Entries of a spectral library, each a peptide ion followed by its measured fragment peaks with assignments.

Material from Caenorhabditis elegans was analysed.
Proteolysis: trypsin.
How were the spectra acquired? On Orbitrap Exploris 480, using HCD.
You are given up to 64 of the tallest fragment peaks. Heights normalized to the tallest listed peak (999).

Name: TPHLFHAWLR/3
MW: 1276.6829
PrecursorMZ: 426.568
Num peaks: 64
120.080 999 imm(F)
129.102 616
130.086 434
136.075 460
147.112 323
157.132 113
159.091 200 imm(W)
166.061 111
171.112 319 a2
175.118 547 y1
183.147 128
187.107 188
199.107 245 b2
201.123 98
218.148 104
223.154 292
233.163 118
235.118 247
244.164 115
251.150 492
254.144 308
268.140 221
272.169 99
288.202 237 y2
302.671 165
313.188 122
316.669 102
338.188 106
341.691 431 y5++
348.197 106
360.534 924 y8+++
367.191 104 b6++
371.191 100
380.207 222
392.885 618 y9+++
398.217 322 internal HLF
404.228 114
404.505 318
411.164 214
420.563 106 precursor-H2O+++
447.158 339
471.769 170 y7++
472.264 157
474.278 725 y3
479.158 358
483.680 192
497.690 124
506.690 180
507.678 117
508.281 164
526.713 107
535.217 129
535.721 159
538.691 107
540.294 511 y8++
542.207 193
545.315 857 y4
570.732 114
637.324 112
682.374 286 y5
829.439 506 y6
942.521 201 y7
943.538 121
1234.797 110
Estimated confidence: 99%

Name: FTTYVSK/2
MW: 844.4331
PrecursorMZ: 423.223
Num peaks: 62
120.080 999 imm(F)
129.101 73 y1-H2O
130.086 46 y1-NH3
136.075 65 imm(Y)
147.112 85 y1
157.133 10
159.091 18
176.106 233
185.092 20 internal TT-H2O
185.163 35
186.090 25
187.108 16 internal VS
203.099 10 internal TT
211.107 18
216.134 34 y2-H2O
221.127 241 a2
228.134 24
231.111 46 b2-H2O
234.144 202 y2
237.123 50 internal TY-CO
243.133 16
246.180 25
249.121 60 b2
259.092 10
265.117 89 internal TY
276.154 12
318.671 11
331.678 40
332.164 22
333.211 125 y3
348.154 55 internal TTY-H2O
364.191 27
366.163 37 internal TTY
372.174 22
405.212 21
414.220 11 precursor-H2O++
437.239 13
451.216 16 internal TYVS
458.236 15
465.234 18 internal TTYV
486.229 56
496.274 95 y4
504.266 21
568.259 17
579.311 12 y5-H2O
585.299 22
597.321 264 y5
601.338 15
617.346 69
633.306 28
645.327 20
662.348 39
680.360 24 y6-H2O
681.345 25 y6-NH3
698.215 12
698.368 214 y6
698.516 13
708.356 34
727.393 13
728.376 43
732.375 25
745.403 17
Estimated confidence: 99%